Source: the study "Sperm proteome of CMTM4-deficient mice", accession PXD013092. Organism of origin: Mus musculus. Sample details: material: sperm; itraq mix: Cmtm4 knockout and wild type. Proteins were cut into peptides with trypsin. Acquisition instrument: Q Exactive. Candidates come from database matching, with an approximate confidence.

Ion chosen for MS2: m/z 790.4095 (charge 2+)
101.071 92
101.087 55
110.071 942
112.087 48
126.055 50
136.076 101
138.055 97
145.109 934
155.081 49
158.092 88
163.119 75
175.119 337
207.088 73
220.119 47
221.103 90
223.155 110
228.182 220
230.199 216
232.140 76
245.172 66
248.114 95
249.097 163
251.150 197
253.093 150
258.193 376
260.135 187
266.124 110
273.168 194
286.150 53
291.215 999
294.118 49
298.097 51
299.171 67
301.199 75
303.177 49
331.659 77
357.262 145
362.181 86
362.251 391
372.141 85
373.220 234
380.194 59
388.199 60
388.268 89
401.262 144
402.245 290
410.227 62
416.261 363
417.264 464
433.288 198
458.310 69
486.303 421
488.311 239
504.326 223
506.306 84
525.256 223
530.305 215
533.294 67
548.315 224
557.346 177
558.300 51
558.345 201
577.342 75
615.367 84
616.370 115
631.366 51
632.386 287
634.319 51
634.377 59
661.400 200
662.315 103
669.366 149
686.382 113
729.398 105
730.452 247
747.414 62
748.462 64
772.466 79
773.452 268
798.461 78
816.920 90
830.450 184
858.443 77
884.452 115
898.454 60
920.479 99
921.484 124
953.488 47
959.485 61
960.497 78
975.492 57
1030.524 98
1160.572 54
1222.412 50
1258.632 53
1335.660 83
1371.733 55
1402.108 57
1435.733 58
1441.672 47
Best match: (itraq4)-LVEAEM(ox)DGAAAAK(itraq4)
Conf.: high
Other possibilities: none
Modifications: an iTRAQ 4-plex tag on the N-terminus, oxidation on M6 and an iTRAQ 4-plex tag on K13 | Precursor mass error: -7.7 ppm | Bonds covered: 11 of 12 | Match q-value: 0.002 | Neutral mass: 1578.804 Da
What each peak is: 291.22 = y1; 362.25 = y2; 433.29 = y3; 504.33 = y4; 632.39 = y6; 747.41 = y7; 258.19 = b1; 357.26 = b2; 486.30 = b3; 557.35 = b4; 686.38 = b5; 416.26 = y3-NH3; 558.35 = y5-NH3; 615.37 = y6-NH3; 729.40 = y7-H2O; 830.45 = y8-CH4SO; 959.49 = y9-CH4SO; 1030.52 = y10-CH4SO; 1258.63 = y12-CH4SO; 884.45 = b7-CH4SO; 230.20 = a1; 458.31 = a3; 145.11 = cleaved tag